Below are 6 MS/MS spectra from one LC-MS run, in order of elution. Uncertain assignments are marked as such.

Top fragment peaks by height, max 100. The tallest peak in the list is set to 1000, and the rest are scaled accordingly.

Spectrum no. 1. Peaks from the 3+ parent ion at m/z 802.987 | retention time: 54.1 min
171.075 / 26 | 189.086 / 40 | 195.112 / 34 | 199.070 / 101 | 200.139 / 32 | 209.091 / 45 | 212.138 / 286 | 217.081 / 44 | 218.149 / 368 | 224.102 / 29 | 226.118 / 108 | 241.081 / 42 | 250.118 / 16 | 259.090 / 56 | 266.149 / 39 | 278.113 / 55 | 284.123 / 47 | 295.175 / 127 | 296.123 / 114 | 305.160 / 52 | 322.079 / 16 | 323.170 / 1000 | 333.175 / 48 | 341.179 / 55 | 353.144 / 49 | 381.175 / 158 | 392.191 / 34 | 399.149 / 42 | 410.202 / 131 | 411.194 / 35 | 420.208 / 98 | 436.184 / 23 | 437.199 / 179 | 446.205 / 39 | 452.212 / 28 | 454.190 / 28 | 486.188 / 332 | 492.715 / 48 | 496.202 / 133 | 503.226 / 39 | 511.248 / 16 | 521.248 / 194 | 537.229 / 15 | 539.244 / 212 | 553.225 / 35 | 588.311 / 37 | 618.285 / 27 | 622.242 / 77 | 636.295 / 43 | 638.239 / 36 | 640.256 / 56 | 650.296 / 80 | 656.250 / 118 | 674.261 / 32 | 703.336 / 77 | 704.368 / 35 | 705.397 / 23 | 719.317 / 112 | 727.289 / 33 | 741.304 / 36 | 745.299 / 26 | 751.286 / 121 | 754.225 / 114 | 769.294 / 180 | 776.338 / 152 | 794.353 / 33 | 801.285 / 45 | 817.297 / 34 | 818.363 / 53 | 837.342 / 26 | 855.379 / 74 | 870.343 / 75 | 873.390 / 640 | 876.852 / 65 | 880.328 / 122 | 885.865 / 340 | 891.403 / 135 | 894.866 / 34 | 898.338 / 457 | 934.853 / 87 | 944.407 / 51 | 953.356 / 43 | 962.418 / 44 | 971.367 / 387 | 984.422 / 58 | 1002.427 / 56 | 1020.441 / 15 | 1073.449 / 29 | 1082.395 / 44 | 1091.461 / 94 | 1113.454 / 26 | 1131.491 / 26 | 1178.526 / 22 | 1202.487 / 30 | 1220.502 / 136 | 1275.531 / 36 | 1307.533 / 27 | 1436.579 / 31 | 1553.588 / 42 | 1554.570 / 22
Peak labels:
* 189.09 = a2
* 195.11 = int(PP)
* 199.07 = b2-H2O
* 200.14 = y2-H2O
* 217.08 = b2
* 218.15 = y2
* 226.12 = int(PQ)
* 241.08 = int(EE-H2O)
* 259.09 = int(EE)
* 266.15 = int(PPA)
* 284.12 = int(PAD)
* 296.12 = b3-H2O
* 322.08 = int(PGS(+79.97))
* 323.17 = int(PPQ)
* 333.18 = y3
* 381.18 = int(PPAD)
* 399.15 = int(PADD)
* 410.20 = int(SPPQ)
* 420.21 = y4
* 437.20 = y9-H3PO4²⁺
* 486.19 = y9²⁺
* 496.20 = int(PPADD)
* 511.25 = a5
* 539.24 = b5
* 553.23 = int(PPADDG)
* 588.31 = int(PPQPPA)
* 618.29 = b6-H2O
* 636.30 = b6
* 650.30 = y6
* 719.32 = y7-H3PO4
* 776.34 = y8-H3PO4
* 817.30 = y7
* 837.34 = y17-H3PO4²⁺
* 873.39 = y9-H3PO4
* 885.87 = y18-H3PO4²⁺
* 934.85 = y18²⁺
* 953.36 = y9-H2O
* 971.37 = y9
* 1002.43 = y10-H3PO4
* 1073.45 = b11-H2O
* 1082.40 = y10-H2O
* 1091.46 = b11
* 1275.53 = y13-H3PO4
* 1307.53 = b13
* 1436.58 = b14
Top candidate: ESPPQPPADDGSEEPGS(+79.97)ETSDAK (near certain)

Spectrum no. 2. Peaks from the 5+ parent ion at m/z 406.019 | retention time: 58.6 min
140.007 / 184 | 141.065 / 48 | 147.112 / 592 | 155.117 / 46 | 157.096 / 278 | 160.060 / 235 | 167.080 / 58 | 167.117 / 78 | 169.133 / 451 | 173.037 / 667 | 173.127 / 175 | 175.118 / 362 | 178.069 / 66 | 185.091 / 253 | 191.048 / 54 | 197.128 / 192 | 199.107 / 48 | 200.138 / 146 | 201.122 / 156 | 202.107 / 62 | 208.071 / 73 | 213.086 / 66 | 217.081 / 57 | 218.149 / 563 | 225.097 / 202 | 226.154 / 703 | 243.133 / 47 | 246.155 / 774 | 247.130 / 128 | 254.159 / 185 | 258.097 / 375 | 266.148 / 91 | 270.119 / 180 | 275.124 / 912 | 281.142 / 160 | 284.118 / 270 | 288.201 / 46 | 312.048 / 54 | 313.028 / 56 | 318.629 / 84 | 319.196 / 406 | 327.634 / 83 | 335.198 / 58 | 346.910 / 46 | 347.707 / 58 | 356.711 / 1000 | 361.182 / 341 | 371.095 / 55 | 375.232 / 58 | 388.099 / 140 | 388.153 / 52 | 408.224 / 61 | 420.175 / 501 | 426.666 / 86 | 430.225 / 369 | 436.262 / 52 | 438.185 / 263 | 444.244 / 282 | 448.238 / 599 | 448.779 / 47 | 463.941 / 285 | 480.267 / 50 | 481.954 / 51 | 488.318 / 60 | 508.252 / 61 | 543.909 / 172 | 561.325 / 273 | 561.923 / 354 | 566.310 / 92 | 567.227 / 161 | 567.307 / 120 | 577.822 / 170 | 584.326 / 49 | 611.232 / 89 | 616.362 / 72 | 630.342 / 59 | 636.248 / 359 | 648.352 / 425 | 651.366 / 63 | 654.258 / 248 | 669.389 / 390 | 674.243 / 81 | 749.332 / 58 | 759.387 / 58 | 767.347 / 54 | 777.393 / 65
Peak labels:
* 147.11 = y1
* 157.10 = a2
* 167.08 = b2-H2O
* 185.09 = b2
* 200.14 = y2-H2O
* 201.12 = y2-NH3
* 218.15 = y2
* 266.15 = b3-H2O
* 335.20 = y6²⁺
* 444.24 = y4
* 448.78 = y8²⁺
* 577.82 = y10²⁺
* 669.39 = y6
* 759.39 = y13²⁺
Top candidate: SPVPKS(+79.97)PVEEVKPKPEAK (very likely) / S(+79.97)PVPKSPVEEVKPKPEAK (long shot)

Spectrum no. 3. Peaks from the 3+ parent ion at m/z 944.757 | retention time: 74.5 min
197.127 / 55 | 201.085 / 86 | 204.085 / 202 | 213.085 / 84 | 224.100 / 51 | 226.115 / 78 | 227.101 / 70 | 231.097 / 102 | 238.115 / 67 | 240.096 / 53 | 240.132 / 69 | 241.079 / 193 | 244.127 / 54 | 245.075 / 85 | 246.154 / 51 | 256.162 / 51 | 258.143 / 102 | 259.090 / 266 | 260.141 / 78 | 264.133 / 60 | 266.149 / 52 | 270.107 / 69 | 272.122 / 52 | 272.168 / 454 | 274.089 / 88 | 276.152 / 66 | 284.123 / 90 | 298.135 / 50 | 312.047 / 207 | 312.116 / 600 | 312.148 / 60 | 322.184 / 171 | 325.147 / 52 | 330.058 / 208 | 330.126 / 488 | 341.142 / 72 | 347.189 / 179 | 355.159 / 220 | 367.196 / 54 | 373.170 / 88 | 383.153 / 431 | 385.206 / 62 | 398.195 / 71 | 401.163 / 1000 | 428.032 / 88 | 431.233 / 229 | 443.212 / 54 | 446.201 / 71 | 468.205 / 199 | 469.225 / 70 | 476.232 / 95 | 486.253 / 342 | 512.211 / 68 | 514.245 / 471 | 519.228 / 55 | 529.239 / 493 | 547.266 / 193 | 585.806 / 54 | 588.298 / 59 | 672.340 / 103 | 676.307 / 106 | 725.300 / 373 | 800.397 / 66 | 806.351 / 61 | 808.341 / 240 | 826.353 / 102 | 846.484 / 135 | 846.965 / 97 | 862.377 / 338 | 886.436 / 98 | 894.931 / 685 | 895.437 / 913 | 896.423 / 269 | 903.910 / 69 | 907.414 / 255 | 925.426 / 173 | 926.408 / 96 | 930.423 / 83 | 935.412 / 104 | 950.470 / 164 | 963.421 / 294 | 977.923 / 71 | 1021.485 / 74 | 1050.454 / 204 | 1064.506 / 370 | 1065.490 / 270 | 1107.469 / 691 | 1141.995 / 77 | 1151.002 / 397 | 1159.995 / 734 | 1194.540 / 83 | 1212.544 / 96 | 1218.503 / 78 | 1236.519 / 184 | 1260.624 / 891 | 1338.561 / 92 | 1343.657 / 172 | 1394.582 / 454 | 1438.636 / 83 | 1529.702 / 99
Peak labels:
* 201.09 = int(EA)
* 231.10 = a2
* 241.08 = b2-H2O
* 256.16 = int(AAI)
* 258.14 = y2-H2O
* 259.09 = b2
* 272.12 = int(EAA)
* 276.15 = y2
* 312.12 = b3-H2O
* 330.13 = b3
* 347.19 = y3
* 373.17 = a4
* 383.15 = b4-H2O
* 385.21 = int(EAAI)
* 401.16 = b4
* 468.21 = int(PPGTD)
* 476.23 = y4
* 486.25 = a5
* 514.25 = b5
* 547.27 = y5
* 676.31 = y6
* 862.38 = y8
* 926.41 = y19²⁺
* 963.42 = y9
* 1050.45 = y10
* 1107.47 = y11
* 1151.00 = y24-H2O²⁺
* 1160.00 = y24²⁺
* 1218.50 = y12-H2O
* 1236.52 = y12
* 1394.58 = y14
* 1438.64 = b15
Top candidate: EEAAIPPGTDAGETVGTEGSTGEEAEAEK (near certain)

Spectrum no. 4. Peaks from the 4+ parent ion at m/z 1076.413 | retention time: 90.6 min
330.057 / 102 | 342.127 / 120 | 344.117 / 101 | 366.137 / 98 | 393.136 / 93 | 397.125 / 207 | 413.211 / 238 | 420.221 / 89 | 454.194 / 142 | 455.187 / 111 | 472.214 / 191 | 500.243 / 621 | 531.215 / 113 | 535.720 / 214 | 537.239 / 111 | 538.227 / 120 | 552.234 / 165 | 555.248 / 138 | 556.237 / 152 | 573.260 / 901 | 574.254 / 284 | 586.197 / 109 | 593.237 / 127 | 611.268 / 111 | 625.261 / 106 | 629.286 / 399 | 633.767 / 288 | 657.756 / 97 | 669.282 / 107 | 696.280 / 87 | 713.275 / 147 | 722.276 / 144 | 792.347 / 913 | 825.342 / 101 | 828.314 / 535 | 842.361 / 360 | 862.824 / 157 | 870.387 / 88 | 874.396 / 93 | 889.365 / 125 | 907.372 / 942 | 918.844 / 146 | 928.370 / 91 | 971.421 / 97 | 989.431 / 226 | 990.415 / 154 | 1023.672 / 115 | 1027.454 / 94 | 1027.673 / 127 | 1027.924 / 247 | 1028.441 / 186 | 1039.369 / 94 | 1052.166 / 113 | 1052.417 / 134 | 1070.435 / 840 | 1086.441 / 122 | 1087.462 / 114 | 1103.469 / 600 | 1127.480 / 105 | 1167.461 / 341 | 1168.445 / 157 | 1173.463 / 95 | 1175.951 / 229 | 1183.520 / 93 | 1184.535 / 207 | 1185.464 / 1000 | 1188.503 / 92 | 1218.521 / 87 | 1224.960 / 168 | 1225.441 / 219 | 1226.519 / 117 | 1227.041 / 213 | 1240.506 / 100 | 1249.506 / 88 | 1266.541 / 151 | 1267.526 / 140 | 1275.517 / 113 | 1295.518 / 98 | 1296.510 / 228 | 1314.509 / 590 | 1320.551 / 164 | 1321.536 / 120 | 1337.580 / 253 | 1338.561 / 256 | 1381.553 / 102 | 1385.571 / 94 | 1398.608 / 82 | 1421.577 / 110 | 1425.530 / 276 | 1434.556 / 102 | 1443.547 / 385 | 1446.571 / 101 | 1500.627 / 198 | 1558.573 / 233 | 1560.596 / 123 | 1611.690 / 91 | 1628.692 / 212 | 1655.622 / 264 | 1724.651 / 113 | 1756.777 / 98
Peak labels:
* 342.13 = int(PDE)
* 344.12 = b4
* 413.21 = y3
* 420.22 = int(YQK)
* 454.19 = y7²⁺
* 455.19 = b5-NH3
* 472.21 = b5
* 500.24 = y4
* 531.22 = int(PGDFN)
* 535.72 = y8²⁺
* 552.23 = b11²⁺
* 555.25 = b6-H2O
* 556.24 = b6-NH3
* 573.26 = b6
* 586.20 = int(PDEED)
* 593.24 = y9²⁺
* 611.27 = y5-H2O
* 625.26 = b12-NH3²⁺
* 629.29 = y5
* 633.77 = b12²⁺
* 657.76 = y10²⁺
* 669.28 = b13²⁺
* 713.28 = y11-H2O²⁺
* 722.28 = y11²⁺
* 792.35 = y6
* 825.34 = b9-NH3
* 828.31 = y13²⁺
* 842.36 = b9
* 862.82 = y14-H3PO4²⁺
* 870.39 = b16-NH3²⁺
* 889.37 = y7-H2O
* 907.37 = y7
* 971.42 = b10-H2O
* 989.43 = b10
* 1052.42 = y8-H2O
* 1070.44 = y8
* 1086.44 = b11-NH3
* 1103.47 = b11
* 1167.46 = y9-H2O
* 1168.45 = y9-NH3
* 1185.46 = y9
* 1225.44 = b31³⁺
* 1249.51 = b12-NH3
* 1266.54 = b12
* 1275.52 = b23-H3PO4²⁺
* 1296.51 = y10-H2O
* 1314.51 = y10
* 1320.55 = b13-NH3
* 1337.58 = b13
* 1381.55 = b25-H3PO4²⁺
* 1425.53 = y11-H2O
* 1434.56 = y23-H3PO4²⁺
* 1443.55 = y11
* 1500.63 = b14
* 1558.57 = y12
* 1628.69 = b15
* 1655.62 = y13
* 1724.65 = y14-H3PO4
* 1756.78 = b16
Top candidate: DNGGKTPGDFNYAYQKPES(+79.97)TTES(+79.97)PDEEDYDYESHEK (toss-up) / DNGGKTPGDFNYAYQKPEST(+79.97)TES(+79.97)PDEEDYDYESHEK (long shot) / DNGGKTPGDFNYAYQKPESTT(+79.97)ES(+79.97)PDEEDYDYESHEK (long shot)

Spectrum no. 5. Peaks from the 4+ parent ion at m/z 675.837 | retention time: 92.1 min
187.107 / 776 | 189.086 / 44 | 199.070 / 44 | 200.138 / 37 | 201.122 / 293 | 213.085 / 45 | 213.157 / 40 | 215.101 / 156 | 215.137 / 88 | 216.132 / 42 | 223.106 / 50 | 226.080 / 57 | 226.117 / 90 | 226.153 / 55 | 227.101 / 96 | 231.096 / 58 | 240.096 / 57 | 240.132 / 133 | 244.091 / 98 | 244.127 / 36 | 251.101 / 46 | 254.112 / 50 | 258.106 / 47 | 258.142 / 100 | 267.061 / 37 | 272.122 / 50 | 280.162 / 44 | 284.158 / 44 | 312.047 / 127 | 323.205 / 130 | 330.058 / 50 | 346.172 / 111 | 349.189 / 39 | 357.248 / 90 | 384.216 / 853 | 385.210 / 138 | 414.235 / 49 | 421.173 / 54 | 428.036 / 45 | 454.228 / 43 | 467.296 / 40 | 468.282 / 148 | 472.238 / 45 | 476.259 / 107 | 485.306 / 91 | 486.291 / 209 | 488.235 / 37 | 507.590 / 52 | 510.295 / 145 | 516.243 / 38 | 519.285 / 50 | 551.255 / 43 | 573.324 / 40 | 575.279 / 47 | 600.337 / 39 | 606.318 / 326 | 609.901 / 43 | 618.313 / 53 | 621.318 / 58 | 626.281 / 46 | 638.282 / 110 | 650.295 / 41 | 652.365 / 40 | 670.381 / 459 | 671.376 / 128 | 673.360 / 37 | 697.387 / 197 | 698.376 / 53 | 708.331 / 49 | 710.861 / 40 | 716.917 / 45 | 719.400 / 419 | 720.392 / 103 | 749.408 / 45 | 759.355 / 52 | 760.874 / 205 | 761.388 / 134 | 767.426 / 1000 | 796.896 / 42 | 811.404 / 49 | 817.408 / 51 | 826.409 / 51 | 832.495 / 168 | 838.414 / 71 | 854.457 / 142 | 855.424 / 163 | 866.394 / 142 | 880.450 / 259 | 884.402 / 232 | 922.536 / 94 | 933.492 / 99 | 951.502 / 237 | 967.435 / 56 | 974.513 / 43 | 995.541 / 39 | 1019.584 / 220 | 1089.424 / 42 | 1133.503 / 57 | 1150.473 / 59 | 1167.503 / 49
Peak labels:
* 187.11 = a2
* 200.14 = int(AK)
* 201.12 = int(SL)
* 215.10 = b2
* 216.13 = int(KS)
* 254.11 = int(SPS-H2O)
* 258.14 = y2-H2O
* 272.12 = int(SPS)
* 384.22 = y7²⁺
* 468.28 = y4-H2O
* 476.26 = y9²⁺
* 486.29 = y4
* 573.32 = y5
* 621.32 = int(PPSPIE)
* 652.37 = y6-H2O
* 749.41 = y7-H2O
* 767.43 = y7
* 826.41 = b16-H3PO4²⁺
* 854.46 = y8
* 866.39 = b16-H2O²⁺
* 884.40 = b8-H3PO4
* 933.49 = y9-H2O
* 951.50 = y9
* 1150.47 = b10
Top candidate: DVSDERLS(+79.97)PAKSPSLSPSPPSPIEK (likely) / DVS(+79.97)DERLSPAKSPSLSPSPPSPIEK (long shot)

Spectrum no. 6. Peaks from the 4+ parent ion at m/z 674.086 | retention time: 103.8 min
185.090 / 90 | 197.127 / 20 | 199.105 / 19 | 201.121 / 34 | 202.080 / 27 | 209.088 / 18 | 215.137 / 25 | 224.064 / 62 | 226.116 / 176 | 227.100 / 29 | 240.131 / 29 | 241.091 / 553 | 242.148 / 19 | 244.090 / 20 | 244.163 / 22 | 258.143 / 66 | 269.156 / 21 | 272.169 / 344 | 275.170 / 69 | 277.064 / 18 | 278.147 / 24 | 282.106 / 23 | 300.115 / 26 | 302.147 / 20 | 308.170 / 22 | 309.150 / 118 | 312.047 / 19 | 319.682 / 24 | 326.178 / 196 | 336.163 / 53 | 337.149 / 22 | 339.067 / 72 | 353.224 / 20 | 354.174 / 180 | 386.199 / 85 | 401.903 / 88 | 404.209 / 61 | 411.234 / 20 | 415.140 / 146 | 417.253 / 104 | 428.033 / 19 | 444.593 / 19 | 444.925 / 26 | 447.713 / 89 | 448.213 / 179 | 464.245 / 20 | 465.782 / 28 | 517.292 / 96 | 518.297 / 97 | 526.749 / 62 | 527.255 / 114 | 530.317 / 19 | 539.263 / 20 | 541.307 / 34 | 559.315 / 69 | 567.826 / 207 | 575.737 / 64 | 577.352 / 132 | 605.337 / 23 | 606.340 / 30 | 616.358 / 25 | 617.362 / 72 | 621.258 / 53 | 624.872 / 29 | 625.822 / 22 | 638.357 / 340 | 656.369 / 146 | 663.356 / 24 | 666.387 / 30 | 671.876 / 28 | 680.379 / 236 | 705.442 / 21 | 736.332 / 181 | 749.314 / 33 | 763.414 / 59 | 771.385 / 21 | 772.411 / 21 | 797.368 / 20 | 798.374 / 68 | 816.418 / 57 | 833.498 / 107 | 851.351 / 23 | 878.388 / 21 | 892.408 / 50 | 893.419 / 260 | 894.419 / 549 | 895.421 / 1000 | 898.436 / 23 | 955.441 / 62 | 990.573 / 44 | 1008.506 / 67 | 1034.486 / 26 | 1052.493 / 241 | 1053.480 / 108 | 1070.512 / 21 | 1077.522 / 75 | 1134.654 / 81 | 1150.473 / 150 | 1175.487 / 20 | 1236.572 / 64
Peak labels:
* 272.17 = y2
* 282.11 = int(PSD-H2O)
* 300.12 = int(PSD)
* 302.15 = int(PGF)
* 308.17 = int(GLH)
* 319.68 = y6-H3PO4²⁺
* 353.22 = b6²⁺
* 411.23 = b11³⁺
* 415.14 = int(PSDD)
* 417.25 = b7²⁺
* 465.78 = b8²⁺
* 526.75 = y10-H3PO4²⁺
* 527.26 = int(PGFPQ)
* 541.31 = y5-H3PO4
* 559.32 = b10-NH3²⁺
* 567.83 = b10²⁺
* 575.74 = y10²⁺
* 577.35 = b5
* 616.36 = b11²⁺
* 621.26 = y5-H2O
* 638.36 = y6-H3PO4
* 671.88 = b12-NH3²⁺
* 680.38 = b12²⁺
* 705.44 = b6
* 736.33 = y6
* 763.41 = b14-H2O²⁺
* 772.41 = b14²⁺
* 833.50 = b7
* 851.35 = y7
* 898.44 = prec³⁺
* 955.44 = y9-H3PO4
* 1052.49 = y10-H3PO4
* 1134.65 = b10
* 1150.47 = y10
* 1236.57 = y12-H3PO4
Top candidate: LRGLHKQPGFPQPSPSDDPSLS(+79.97)PR (likely) / LRGLHKQPGFPQPSPS(+79.97)DDPSLSPR (long shot) / LRGLHKQPGFPQPSPSDDPS(+79.97)LSPR (long shot)

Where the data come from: The study's record names Macaca mulatta and Rattus norvegicus. Peptides were generated by digestion with trypsin. Recorded on Q Exactive.